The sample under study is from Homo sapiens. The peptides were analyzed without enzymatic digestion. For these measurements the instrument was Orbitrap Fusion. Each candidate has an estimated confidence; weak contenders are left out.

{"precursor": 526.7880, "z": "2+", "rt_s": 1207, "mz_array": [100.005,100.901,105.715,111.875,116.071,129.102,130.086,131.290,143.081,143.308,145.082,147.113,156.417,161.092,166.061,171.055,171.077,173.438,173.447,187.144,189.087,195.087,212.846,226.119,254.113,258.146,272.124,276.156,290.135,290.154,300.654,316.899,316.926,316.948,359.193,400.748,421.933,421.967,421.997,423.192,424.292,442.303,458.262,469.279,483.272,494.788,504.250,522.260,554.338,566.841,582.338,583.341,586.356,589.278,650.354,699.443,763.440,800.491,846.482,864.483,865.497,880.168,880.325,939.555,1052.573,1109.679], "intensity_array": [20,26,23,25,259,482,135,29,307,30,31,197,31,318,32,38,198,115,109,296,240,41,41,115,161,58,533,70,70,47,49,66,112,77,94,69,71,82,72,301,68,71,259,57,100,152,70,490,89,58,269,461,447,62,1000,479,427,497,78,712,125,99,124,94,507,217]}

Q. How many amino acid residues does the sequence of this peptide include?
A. Length: 9 residues.

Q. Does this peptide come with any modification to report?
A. Yes, specifically oxidation on M7.

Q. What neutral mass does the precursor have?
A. 1051.561 Da, i.e. (m/z − 1.00728) × 2.

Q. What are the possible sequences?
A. STTIKVM(ox)EK 99%

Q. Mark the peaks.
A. 129.102 -> y1-H2O | 130.086 -> y1-NH3 | 147.113 -> y1 | 161.092 -> a2 | 171.077 -> b2-H2O | 189.087 -> b2 | 258.146 -> y2-H2O | 272.124 -> b3-H2O | 276.156 -> y2 | 290.135 -> b3 | 359.193 -> y3-CH4SO | 423.192 -> y3 | 442.303 -> internal-TIKV | 458.262 -> y4-CH4SO | 483.272 -> y8^2 | 494.788 -> precursor-CH4SO^2 | 504.250 -> y4-H2O | 522.260 -> y4 | 586.356 -> y5-CH4SO | 650.354 -> y5 | 699.443 -> y6-CH4SO | 763.440 -> y6 | 800.491 -> y7-CH4SO | 846.482 -> y7-H2O | 864.483 -> y7 | 1052.573 -> precursor